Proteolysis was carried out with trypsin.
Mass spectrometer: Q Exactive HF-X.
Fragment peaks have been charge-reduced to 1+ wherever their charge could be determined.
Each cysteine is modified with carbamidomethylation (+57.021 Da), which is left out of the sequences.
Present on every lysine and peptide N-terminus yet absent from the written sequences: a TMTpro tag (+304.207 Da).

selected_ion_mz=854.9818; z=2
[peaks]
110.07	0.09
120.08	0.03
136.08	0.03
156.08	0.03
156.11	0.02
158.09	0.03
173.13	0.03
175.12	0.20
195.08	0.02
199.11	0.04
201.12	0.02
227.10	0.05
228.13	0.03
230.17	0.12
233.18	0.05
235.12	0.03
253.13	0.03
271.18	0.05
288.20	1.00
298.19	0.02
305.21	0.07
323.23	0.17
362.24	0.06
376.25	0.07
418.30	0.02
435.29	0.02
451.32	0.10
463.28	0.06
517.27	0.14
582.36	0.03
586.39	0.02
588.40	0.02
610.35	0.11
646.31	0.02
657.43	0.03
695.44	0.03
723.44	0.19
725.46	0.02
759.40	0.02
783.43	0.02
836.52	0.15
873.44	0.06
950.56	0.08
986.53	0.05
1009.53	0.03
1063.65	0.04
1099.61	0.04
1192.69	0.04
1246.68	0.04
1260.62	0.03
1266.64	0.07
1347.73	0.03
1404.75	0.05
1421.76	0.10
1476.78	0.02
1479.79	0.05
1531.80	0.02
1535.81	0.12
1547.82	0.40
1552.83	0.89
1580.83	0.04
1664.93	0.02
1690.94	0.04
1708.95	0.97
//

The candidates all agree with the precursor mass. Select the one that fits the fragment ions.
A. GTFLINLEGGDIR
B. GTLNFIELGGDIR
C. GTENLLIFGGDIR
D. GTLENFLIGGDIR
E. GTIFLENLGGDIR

A = GTFLINLEGGDIR. b and y ion matches: 19 for A, 11 for B, 9 for C, 9 for D and 13 for E.

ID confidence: confident
Assignments:
| m/z | ion |
|---|---|
| 175.12 | y1 +R |
| 288.20 | y2 +I |
| 517.27 | y5 +GGD |
| 646.31 | y6 +E |
| 759.40 | y7 +L |
| 873.44 | y8 +N |
| 986.53 | y9 +I |
| 1099.61 | y10 +L |
| 1246.68 | y11 +F |
| 1347.73 | y12 +T |
| 362.24 | b1 +G |
| 463.28 | b2 +T |
| 610.35 | b3 +F |
| 723.44 | b4 +L |
| 836.52 | b5 +I |
| 950.56 | b6 +N |
| 1063.65 | b7 +L |
| 1192.69 | b8 +E |
| 1421.76 | b11 +GGD |
| 158.09 | y1-NH3 |
| 271.18 | y2-NH3 |
| 1404.75 | b11-NH3 |
| 435.29 | a2 |
| 582.36 | a3 |
| 695.44 | a4 |
| 1708.95 | parent |
| 228.13 | internal-IN |
| 120.08 | imm. F |
| 305.21 | whole tag |